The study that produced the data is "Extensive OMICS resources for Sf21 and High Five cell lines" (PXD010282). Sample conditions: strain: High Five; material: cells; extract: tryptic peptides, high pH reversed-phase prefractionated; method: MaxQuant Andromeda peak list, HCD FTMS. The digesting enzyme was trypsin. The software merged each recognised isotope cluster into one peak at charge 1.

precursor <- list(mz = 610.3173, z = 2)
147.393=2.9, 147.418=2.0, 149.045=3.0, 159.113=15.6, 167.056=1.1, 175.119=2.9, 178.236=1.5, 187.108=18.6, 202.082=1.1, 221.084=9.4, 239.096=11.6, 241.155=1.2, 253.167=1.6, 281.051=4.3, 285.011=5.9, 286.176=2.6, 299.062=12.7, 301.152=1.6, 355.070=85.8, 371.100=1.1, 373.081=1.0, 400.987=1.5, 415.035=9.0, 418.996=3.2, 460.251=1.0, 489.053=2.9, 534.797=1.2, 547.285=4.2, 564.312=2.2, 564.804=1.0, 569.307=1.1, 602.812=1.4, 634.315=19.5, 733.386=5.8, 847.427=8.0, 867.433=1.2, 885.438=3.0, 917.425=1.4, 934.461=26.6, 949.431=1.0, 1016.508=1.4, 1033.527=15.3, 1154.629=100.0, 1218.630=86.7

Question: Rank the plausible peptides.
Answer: SVVSNVSSNQAK, probability 99%

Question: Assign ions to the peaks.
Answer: 159.113 = a2+, 187.108 = b2+, 286.176 = b3+, 301.152 = internal VSN, 460.251 = y4+, 547.285 = y5+, 634.315 = y6+, 733.386 = y7+, 847.427 = y8+, 917.425 = y9-NH3+, 934.461 = y9+, 1016.508 = y10-NH3+, 1033.527 = y10+